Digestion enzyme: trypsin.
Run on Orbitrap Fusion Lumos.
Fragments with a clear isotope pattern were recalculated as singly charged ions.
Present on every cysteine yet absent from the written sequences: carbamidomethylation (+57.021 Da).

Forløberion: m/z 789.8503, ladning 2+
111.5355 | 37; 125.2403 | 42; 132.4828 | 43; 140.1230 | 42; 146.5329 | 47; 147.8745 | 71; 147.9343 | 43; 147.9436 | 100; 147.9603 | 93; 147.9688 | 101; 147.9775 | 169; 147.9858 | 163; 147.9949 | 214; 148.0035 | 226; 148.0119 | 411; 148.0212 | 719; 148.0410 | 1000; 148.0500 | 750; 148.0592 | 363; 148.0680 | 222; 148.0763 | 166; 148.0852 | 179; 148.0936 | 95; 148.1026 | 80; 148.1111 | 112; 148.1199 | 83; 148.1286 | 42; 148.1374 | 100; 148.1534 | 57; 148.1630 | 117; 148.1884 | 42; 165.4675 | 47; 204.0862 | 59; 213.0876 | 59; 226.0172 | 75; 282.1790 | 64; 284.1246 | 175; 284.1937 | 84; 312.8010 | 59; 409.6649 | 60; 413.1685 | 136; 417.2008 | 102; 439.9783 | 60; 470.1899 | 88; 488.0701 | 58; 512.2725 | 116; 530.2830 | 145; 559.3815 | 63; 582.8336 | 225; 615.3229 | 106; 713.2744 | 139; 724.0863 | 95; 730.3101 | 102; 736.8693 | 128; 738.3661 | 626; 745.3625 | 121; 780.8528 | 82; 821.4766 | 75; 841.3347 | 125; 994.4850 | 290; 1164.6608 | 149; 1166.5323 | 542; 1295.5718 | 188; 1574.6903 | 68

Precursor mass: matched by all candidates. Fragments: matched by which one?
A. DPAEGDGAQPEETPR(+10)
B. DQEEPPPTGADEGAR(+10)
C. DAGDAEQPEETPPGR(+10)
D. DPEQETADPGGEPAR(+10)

A = DPAEGDGAQPEETPR(+10). Ion types: b and y; matched: 12 for A, 0 for B, 0 for C and 2 for D.

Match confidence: very high
Annotated peaks: 282.1790 y2 | 512.2725 y4 | 738.3661 y6 | 994.4850 y9 | 1166.5323 y11 | 1295.5718 y12 | 213.0876 b2 | 284.1246 b3 | 413.1685 b4 | 470.1899 b5 | 713.2744 b8 | 841.3347 b9 | 780.8528 precursor-H2O++